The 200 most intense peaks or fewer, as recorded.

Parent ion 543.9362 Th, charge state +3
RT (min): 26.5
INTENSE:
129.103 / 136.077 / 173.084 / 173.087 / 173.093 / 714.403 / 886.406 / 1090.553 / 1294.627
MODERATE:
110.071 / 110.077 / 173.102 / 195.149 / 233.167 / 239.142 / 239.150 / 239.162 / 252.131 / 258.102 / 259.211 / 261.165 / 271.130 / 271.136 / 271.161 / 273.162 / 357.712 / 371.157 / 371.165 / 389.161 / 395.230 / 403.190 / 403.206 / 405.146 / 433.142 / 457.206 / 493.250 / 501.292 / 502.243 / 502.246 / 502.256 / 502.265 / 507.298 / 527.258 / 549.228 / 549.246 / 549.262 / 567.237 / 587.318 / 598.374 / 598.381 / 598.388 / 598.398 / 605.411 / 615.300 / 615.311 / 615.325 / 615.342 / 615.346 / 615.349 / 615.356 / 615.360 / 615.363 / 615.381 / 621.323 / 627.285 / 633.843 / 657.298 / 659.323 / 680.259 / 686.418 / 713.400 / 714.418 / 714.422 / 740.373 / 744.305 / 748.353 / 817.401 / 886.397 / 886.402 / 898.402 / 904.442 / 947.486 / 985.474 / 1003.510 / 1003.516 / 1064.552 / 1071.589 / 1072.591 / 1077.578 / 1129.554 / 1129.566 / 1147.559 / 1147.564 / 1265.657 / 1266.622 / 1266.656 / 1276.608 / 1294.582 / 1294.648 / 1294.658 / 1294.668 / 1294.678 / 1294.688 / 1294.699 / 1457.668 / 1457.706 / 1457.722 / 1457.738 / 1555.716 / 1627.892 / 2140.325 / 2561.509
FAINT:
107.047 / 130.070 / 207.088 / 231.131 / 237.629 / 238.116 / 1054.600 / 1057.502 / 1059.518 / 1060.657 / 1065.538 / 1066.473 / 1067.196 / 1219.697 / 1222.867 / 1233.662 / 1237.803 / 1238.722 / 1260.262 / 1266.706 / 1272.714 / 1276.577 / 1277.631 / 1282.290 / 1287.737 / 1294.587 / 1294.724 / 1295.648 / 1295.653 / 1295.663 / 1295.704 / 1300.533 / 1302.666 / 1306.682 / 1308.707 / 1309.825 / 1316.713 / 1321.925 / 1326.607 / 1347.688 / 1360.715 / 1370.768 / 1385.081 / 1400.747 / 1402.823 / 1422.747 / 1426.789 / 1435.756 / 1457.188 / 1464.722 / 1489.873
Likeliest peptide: HHNLLVCSVSGFYPG - 99%
PTMs: none
Chemical formula: C74H108N20O20S
Monoisotopic mass: 1628.7769 Da
Error: +6.0 ppm
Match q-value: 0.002
Order not shown by the fragments: H1-N3, P14-G15
Peak assignments:
- 173.093: y2
- 627.285: y6
- 389.161: b3
- 502.256: b4
- 615.342: b5
- 714.403: b6
- 357.712: b6++
- 817.401: b7
- 904.442: b8
- 1003.516: b9
- 502.265: b9++
- 1090.553: b10
- 1147.564: b11
- 1294.627: b12
- 1457.706: b13
- 898.402: y9-H2O
- 371.157: b3-H2O
- 886.406: b8-H2O
- 985.474: b9-H2O
- 493.250: b9-H2O++
- 1129.554: b11-H2O
- 1276.608: b12-H2O
- 1277.631: b12-NH3
- 686.418: a6
- 1266.656: a12
- 403.206: internal LVCS
- 110.071: imm. H
- 136.077: imm. Y

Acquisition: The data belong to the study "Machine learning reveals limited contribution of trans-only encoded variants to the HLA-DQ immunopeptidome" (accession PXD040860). Taxonomy: Homo sapiens. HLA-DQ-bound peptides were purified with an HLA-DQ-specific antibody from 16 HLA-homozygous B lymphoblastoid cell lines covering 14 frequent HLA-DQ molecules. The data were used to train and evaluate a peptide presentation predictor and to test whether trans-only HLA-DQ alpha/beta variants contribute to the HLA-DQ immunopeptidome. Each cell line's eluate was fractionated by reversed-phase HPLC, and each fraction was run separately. Recorded for this sample: run type: fraction series; strain: IHW09075; material: HLA-homozygous B lymphoblastoid cells; medium: RPMI with 15% fetal bovine serum and sodium pyruvate; extract: HLA-DQ-bound peptides (SPVL3 antibody affinity eluate); fraction: RP-HPLC fraction 24. No protease was used to prepare these peptides. The measurements were made on TripleTOF 5600.